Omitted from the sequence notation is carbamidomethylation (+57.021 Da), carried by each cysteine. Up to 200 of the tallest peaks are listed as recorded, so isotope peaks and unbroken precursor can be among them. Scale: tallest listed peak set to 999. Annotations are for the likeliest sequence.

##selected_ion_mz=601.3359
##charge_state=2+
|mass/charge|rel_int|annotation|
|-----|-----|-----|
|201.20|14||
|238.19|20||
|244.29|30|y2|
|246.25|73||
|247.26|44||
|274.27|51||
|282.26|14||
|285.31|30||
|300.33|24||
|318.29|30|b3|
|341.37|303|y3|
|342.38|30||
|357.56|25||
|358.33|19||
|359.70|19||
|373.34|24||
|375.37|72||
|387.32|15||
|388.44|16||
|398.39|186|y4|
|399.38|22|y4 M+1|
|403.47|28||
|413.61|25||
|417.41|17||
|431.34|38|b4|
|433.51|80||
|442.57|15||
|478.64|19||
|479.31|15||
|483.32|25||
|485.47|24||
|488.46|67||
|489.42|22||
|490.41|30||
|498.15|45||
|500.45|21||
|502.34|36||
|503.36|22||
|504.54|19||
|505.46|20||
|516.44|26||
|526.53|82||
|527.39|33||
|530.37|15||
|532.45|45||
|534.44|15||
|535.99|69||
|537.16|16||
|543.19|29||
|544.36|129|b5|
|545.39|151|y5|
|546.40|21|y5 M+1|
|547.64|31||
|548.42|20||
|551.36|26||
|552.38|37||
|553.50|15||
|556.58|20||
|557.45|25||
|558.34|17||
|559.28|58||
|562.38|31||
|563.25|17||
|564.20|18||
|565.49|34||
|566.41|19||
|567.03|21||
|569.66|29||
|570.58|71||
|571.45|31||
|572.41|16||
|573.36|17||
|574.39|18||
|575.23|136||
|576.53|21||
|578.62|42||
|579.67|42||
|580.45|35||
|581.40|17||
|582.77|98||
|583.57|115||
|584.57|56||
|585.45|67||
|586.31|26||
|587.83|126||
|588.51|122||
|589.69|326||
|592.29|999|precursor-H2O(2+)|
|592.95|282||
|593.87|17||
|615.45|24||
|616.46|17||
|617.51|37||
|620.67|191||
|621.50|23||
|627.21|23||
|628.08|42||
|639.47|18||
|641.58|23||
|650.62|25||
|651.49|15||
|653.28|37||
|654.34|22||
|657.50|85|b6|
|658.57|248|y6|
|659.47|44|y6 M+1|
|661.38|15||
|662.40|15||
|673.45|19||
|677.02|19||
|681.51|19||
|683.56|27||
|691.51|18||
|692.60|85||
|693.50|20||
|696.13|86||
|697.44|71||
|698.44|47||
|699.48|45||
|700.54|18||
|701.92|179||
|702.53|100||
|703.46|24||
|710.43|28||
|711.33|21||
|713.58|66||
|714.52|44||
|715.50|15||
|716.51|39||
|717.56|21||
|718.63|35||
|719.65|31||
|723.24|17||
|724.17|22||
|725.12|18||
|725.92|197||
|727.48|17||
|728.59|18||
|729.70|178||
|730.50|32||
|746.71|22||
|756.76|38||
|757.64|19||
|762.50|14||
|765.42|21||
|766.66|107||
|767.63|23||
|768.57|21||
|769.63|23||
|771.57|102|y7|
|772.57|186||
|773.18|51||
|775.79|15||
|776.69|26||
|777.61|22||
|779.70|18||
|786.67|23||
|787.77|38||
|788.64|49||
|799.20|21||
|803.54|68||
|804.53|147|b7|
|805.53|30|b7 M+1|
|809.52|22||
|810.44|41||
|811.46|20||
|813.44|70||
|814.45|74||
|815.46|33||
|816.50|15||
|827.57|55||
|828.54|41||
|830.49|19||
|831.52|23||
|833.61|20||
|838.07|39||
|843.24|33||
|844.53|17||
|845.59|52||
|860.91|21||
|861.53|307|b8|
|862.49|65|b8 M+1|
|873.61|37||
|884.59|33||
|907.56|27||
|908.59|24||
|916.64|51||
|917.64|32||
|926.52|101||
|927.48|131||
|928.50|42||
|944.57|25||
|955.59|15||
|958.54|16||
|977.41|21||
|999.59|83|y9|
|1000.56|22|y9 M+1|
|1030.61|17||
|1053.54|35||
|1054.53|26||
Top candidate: AMDLILFGPPK
Est. probability: 0.99
Modifications: none | Chemical formula: C57H92N12O14S | Monoisotopic mass: 1200.6577 Da | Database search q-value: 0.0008 | Neutral mass: 1200.657 Da

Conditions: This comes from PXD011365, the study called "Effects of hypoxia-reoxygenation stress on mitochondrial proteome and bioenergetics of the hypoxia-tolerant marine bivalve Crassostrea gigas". The sample was obtained from Magallana gigas. Experimental condition: material: gill mitochondria; extract: phosphoprotein-enriched mitochondrial proteins. Protein digestion was performed with trypsin. The fragment scans are low resolution (about ±0.5 m/z).